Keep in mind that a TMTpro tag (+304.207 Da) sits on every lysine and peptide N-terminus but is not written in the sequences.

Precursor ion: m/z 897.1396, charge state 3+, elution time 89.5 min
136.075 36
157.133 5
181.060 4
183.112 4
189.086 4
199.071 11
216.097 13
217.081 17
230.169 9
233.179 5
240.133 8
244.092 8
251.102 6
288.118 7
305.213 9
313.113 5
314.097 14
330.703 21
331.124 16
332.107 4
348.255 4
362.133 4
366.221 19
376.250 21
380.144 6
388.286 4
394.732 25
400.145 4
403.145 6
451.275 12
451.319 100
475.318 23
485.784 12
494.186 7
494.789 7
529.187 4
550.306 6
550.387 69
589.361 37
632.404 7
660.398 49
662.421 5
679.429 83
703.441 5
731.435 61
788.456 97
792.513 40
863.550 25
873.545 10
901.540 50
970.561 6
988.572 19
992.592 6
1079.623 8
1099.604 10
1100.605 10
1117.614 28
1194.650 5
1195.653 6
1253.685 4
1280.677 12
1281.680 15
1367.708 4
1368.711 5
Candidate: AVNAAGLSEYSQDSEAIEVK
Assignment confidence: near certain
PTMs: only the fixed ones
Theoretical neutral mass: 2688.4103 Da
Backbone bonds with an ion: 19 of 19
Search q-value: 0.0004
Taxon: Mus musculus
Precursor neutral mass: 2688.397 Da
Ion assignments:
- 451.32: y1
- 788.46: b6
- 679.43: y3
- 550.39: y2
- 731.44: b5
- 901.54: b7
- 660.40: b4
- 792.51: y4
- 589.36: b3
- 136.08: immonium Y
- 1117.61: b9
- 863.55: y5
- 475.32: b2
- 376.25: b1
- 988.57: b8
- 217.08: int SE
- 331.12: int SQD
- 1281.68: b10+i
- 314.10: int DSE-18
- 216.10: int SQ
- 1280.68: b10
- 199.07: int SE-18
- 873.55: a7
- 1100.61: b9-18+i
- 1099.60: b9-18
- 305.21: intact tag
- 244.09: int QD
- 1079.62: y7
- 288.12: int SEA
- 494.19: int YSQD
- 632.40: a4
- 970.56: b8-18
- 403.15: int DSEA
- 1195.65: y8+i
- 251.10: int YS
- 380.14: int SEY
- 992.59: y6
- 313.11: int SQD-18
- 703.44: a5
- 1368.71: b11+i
- 1194.65: y8
- 348.26: a1
- 1367.71: b11
- 189.09: int SE-28
- 332.11: int DSE
- 362.13: int SEY-18

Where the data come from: The sample is from Mus musculus. Sample details: run type: fraction series; material: soleus muscle; fraction: 54. The peptides come from proteins digested with trypsin. Instrument used: Orbitrap Exploris 480. Fragmentation used: HCD.